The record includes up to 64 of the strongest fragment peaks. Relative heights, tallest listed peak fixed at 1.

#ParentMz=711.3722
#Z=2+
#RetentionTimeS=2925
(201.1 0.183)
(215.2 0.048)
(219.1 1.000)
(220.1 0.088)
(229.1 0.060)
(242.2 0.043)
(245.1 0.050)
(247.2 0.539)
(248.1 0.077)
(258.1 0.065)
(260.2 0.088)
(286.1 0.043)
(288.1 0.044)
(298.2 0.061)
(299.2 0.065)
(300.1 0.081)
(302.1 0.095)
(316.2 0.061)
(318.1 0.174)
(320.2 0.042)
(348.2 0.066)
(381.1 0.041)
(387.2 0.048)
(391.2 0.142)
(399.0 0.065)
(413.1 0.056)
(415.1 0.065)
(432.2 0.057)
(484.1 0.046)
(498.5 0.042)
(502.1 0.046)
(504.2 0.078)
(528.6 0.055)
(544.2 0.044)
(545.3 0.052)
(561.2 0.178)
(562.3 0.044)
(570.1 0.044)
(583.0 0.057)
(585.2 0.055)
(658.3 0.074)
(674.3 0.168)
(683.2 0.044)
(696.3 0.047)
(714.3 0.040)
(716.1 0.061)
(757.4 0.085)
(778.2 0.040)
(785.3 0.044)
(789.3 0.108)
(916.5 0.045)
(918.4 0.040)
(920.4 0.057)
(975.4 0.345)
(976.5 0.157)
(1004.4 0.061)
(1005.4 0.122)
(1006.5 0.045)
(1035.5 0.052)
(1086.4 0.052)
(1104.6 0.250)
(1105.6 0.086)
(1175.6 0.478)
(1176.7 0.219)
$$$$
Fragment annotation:
m/z 260.2: y2
m/z 391.2: y3
m/z 561.2: y5
m/z 674.3: y6
m/z 789.3: y7
m/z 975.4: y9
m/z 1104.6: y10
m/z 1175.6: y11
m/z 247.2: b2
m/z 318.1: b3
m/z 242.2: y2-H2O
m/z 229.1: b2-H2O
m/z 300.1: b3-H2O
m/z 219.1: a2
m/z 562.3: y5 isotope
m/z 976.5: y9 isotope
m/z 1105.6: y10 isotope
m/z 1176.7: y11 isotope
Best hit: VFAEGEDLGLMIK
Estimated confidence: confident, 99%
Mods: none
Elemental formula: C64H104N14O20S
Calculated mass: 1420.7272 Da
Matched intensity: 60%
Bond coverage: 8 of 12
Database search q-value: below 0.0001
Source protein: Uncharacterized methyltransferase YcgJ (ycgJ, O31474)
Precursor neutral mass: 1420.730 Da

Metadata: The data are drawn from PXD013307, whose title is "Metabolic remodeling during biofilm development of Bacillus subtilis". Sample from Bacillus subtilis subsp. subtilis NCIB 3610 = ATCC 6051 = DSM 10. The sample: strain: NCIB 3610; material: pellicle biofilm cells; time: 28 h. For digestion, trypsin was used. How were the ions fragmented? By HCD. Fragment tolerance: 0.5 m/z.